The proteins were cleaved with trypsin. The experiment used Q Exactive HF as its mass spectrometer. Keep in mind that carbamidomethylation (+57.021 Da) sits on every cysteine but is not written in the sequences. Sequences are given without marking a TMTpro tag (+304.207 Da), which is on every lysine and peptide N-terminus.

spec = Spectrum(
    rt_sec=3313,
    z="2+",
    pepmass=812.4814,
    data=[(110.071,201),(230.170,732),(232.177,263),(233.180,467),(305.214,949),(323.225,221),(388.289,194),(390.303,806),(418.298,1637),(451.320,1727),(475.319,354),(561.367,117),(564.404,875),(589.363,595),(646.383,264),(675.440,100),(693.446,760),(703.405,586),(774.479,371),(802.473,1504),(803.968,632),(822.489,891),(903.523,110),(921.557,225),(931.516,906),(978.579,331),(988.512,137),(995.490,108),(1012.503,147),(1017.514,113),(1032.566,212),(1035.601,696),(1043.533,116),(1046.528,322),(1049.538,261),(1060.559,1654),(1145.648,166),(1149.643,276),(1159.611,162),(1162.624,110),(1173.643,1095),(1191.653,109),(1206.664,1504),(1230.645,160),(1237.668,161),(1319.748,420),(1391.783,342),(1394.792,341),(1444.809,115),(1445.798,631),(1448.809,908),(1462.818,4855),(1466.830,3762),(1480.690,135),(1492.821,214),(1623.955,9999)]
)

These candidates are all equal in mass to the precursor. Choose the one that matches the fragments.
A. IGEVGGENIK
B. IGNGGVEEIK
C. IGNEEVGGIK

Which one? B, IGNGGVEEIK. Tally of matched b and y ions: 8 for A, 18 for B and 10 for C.

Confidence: confident
Fragment matches:
parent 1623.955
y1 451.320
b8 1060.559
b1 418.298
b6 802.473
y9 1206.664
b9 1173.643
tag ion 305.214
b7 931.516
y4 822.489
y2 564.404
a1 390.303
y3 693.446
y7 1035.601
parent-NH3^2 803.968
b3 589.363
b5 703.405
a6 774.479
b2 475.319
y6 978.579
y8 1149.643
b4 646.383
y5 921.557
a8 1032.566
a9 1145.648
a3 561.367
b8-NH3 1043.533
a7 903.523
y3-H2O 675.440